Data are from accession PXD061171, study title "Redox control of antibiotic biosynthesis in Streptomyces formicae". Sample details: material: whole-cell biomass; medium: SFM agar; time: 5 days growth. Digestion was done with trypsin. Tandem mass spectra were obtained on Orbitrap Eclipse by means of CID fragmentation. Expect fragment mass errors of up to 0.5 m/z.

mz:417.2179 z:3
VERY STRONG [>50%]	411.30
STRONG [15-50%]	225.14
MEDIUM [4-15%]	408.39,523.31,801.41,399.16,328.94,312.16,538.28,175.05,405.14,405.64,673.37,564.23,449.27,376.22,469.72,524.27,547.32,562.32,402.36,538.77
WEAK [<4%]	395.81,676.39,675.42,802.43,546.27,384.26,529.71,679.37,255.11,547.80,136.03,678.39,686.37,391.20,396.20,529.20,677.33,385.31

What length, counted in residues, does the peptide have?
Length: 7 residues.

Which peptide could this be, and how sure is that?
(+304.21)-AFYDHHR [almost certain, 99%]

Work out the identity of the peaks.
411.30: prec-H2O+++ | 225.14: y3++ | 523.31: b2+ | 801.41: b4+ | 312.16: y2+ | 538.28: b6++ | 175.05: y1+ | 564.23: y4+ | 449.27: y3+ | 376.22: b1+ | 469.72: b5++ | 524.27: b2+ M+1 | 802.43: b4+ M+1 | 546.27: y4-H2O+ | 136.03: imm Y | 686.37: b3+

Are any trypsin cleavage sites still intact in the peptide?
No missed cleavages.

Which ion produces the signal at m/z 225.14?
The ion y3++ accounts for m/z 225.14: the last 3 residues (HHR), charge 2+.

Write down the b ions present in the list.
b1, b2, b3, b4, b5 and b6.